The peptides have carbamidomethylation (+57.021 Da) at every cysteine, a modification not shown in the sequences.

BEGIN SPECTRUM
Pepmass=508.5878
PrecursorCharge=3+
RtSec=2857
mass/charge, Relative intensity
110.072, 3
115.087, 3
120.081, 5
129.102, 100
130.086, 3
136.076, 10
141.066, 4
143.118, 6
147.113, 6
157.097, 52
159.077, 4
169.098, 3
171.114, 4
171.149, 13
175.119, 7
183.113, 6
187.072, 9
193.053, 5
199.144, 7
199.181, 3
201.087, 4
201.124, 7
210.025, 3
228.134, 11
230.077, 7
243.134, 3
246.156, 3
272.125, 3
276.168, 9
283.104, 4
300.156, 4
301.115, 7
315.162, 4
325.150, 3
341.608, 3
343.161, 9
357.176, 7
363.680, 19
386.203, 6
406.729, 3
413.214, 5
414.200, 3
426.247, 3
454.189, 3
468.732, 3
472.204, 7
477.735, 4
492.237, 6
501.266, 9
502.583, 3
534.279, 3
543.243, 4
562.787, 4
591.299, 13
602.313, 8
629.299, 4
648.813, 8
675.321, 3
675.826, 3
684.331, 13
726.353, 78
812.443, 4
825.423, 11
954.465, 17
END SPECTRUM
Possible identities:
  GVADGGIEVPHSETR (99%)
Modifications: none | Elemental formula: C63H102N20O24 | Calculated mass: 1522.7376 Da | Bonds covered: 12 of 14 | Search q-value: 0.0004 | Protein: Large ribosomal subunit protein uL18 (WBGene00112017, A0A454XMG8) | Observed mass: 1522.742 Da
Assigned peaks:
a2+	129.102
y6+	726.353
b2+	157.097
y6++	363.680
y8+	954.465
y11++	591.299
y13++	684.331
b3+	228.134
y7+	825.423
y2+	276.168
b4+	343.161
int. AD	187.072
y12++	648.813
int. GGIE	357.176
int. ADGG	301.115
y1+	175.119
int. DGG	230.077
int. VA-CO	143.118
y4+	492.237
y7++	413.214
int. VA	171.114
y8++	477.735
y5+	629.299
int. AD-CO	159.077
int. GIE	300.156
y10++	562.787
int. IE	243.134
y8-H2O++	468.732
y9++	534.279
imm H	110.072
precursor-H2O+++	502.583
b14++ isotope	675.826
b4-H2O+	325.150
b14++	675.321

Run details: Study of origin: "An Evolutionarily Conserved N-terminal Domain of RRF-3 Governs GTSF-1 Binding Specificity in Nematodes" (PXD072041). The study's record names Caenorhabditis briggsae and Pristionchus pacificus. Sample details: material: whole animals (gravid adults); genotype: wild type; treatment: IgG control (rabbit IgG); time: adult; extract: immunoprecipitation. Proteins were proteolysed with trypsin. Instrument = Q Exactive Plus; fragmentation = HCD.